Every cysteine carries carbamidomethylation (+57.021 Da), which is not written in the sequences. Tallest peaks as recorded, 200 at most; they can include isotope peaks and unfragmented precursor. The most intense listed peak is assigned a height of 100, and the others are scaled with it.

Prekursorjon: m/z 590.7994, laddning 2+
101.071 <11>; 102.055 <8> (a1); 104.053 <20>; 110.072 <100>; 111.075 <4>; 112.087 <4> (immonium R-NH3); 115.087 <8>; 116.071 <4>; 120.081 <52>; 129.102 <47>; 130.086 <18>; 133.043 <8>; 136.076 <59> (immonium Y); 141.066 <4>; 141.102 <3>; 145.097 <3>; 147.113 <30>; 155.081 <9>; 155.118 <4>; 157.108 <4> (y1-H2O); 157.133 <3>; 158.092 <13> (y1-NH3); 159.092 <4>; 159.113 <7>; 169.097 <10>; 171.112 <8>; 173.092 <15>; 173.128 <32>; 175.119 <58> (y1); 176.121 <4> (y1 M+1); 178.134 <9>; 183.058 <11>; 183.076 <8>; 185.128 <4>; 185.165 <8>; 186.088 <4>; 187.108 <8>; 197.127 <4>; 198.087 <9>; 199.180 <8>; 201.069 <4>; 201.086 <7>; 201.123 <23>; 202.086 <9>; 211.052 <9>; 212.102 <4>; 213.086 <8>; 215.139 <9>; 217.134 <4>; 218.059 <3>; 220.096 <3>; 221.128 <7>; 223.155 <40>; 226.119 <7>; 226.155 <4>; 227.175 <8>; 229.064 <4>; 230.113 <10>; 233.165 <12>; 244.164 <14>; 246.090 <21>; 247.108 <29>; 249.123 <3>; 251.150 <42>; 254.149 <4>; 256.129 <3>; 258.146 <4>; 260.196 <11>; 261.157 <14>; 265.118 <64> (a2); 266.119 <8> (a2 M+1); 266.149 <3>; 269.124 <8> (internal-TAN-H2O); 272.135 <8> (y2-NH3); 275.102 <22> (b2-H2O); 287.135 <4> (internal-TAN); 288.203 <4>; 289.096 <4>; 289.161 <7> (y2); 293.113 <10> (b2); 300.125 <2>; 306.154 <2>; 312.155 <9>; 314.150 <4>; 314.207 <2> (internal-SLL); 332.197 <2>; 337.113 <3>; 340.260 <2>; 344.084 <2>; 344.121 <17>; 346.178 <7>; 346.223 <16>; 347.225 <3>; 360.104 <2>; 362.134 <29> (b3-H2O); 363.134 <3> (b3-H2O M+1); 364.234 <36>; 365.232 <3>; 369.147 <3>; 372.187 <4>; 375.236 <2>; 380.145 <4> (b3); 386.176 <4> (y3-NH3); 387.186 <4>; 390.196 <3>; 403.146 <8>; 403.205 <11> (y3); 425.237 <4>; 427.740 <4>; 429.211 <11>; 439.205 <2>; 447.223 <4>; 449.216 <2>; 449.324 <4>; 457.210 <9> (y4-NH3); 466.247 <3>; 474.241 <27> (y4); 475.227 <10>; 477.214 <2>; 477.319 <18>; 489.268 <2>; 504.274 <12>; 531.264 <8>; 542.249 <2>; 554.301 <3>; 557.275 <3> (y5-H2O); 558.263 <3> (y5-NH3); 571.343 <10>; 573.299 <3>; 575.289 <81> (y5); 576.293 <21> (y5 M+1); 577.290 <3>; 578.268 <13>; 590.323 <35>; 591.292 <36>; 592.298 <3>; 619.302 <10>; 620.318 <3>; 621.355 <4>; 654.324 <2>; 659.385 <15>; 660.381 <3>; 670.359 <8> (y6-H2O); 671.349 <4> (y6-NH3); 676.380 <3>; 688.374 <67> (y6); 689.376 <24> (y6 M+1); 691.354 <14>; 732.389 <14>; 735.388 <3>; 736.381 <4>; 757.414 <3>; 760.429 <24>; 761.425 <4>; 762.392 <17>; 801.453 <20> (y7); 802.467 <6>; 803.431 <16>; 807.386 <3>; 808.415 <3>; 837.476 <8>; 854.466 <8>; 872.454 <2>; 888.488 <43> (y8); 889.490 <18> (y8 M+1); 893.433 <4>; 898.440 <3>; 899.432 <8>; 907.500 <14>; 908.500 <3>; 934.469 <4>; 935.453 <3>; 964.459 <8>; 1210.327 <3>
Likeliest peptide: EYSLLTANNR
Probability: 0.99
Other possibilities: none in contention
Molecular formula: C50H81N15O18
Calculated monoisotopic mass: 1179.5884 Da
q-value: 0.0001
Organism: Neurospora crassa
Order not fixed by the main ion series: E1-Y2

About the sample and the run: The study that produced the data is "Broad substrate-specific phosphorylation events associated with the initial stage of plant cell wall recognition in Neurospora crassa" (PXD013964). The material is from Neurospora crassa. Experimental condition: strain: FGSC 2489; genotype: wild type; medium: Vogel's salts, pre-grown on 2% sucrose; treatment: glucomannodextrins; dose: 2 mM; time: 2 minute. The protease here was trypsin. Spectrometer: Q Exactive.